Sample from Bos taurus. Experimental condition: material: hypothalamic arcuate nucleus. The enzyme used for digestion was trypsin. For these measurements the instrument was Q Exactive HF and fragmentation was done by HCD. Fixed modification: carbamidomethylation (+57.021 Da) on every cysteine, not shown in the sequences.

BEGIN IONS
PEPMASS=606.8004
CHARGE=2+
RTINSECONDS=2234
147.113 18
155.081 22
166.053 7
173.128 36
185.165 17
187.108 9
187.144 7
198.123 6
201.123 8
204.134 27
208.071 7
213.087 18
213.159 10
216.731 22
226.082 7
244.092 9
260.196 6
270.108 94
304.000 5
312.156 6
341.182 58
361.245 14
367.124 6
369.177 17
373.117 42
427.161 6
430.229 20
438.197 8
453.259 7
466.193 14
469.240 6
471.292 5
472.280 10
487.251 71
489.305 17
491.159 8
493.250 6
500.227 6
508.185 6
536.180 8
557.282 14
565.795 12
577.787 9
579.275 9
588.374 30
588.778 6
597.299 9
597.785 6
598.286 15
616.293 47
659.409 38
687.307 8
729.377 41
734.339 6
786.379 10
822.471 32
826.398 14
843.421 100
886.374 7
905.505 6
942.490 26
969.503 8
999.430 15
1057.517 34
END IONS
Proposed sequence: ENM[Oxidation]YAVQTLK
Est. probability: 99%
Mass error: +0.5 ppm
Matched intensity: 23%
Cleavages seen: 8 of 9
Protein's organism: Bos taurus
Precursor neutral mass: 1211.586 Da
Order taken from the database: E1-N2
Explained peaks: 147.113 = y1 | 226.082 = b2-H2O | 244.092 = b2 | 260.196 = y2 | 361.245 = y3 | 373.117 = b3-H2O | 471.292 = y4-H2O | 472.280 = y4-NH3 | 489.305 = y4 | 536.180 = b4-H2O | 588.374 = y5 | 598.286 = precursor-NH3^2 | 659.409 = y6 | 822.471 = y7 | 905.505 = y8-CH4SO | 969.503 = y8